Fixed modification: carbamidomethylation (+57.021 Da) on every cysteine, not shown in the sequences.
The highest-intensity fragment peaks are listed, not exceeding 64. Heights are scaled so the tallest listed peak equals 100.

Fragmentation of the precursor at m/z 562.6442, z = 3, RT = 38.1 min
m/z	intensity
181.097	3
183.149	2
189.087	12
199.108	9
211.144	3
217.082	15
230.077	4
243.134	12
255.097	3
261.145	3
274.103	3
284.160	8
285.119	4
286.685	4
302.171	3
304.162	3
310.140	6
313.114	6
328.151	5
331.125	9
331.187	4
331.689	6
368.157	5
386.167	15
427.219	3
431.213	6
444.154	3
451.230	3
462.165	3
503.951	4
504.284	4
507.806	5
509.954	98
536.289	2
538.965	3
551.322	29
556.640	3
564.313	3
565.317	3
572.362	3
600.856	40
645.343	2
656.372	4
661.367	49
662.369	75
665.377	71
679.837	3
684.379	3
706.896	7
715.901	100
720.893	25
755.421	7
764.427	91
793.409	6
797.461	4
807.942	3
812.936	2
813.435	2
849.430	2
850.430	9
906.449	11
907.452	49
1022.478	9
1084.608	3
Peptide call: ASPTEVSSILEQRIR
Estimated probability: 99%
Modifications: none | Formula: C71H124N22O25 | Error: -0.0 ppm | Matched intensity: 57% | From protein: ATP synthase subunit alpha (CTHT_0073120, G0SHR7) | Protein positions: 44-58 | Taxon: Chaetomium thermophilum
Explained peaks:
181.097 internal-PT-H2O
199.108 internal-PT
243.134 internal-LE
286.685 y4^2
310.140 internal-PTE-H2O
328.151 internal-PTE
427.219 internal-PTEV
507.806 y8^2
509.954 y13^3
538.965 y14^3
551.322 y9^2
556.640 precursor-H2O^3
572.362 y4
600.856 y10^2
656.372 y11-H2O^2
665.377 y11^2
684.379 y5-NH3
706.896 y12-H2O^2
715.901 y12^2
755.421 y13-H2O^2
764.427 y13^2
797.461 y6-NH3
807.942 y14^2
1084.608 y9-NH3
Probable second peptide in the scan: TDGGMPLFER (2+, m/z 561.77): b2 217.082, b3 274.103, y2 304.162, b4 331.125, y3 451.230, b5 462.165, y4 564.313, y5 661.367, y7 849.430, y8 906.449

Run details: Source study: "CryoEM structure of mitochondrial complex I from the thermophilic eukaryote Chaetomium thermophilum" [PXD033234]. The sample originates from Thermochaetoides thermophila. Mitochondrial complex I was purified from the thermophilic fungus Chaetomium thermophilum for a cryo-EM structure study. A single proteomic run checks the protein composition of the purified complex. Conditions of this sample: material: purified mitochondrial complex I. The protease used was trypsin. Mass spectrometer Orbitrap Fusion Lumos, fragmentation HCD.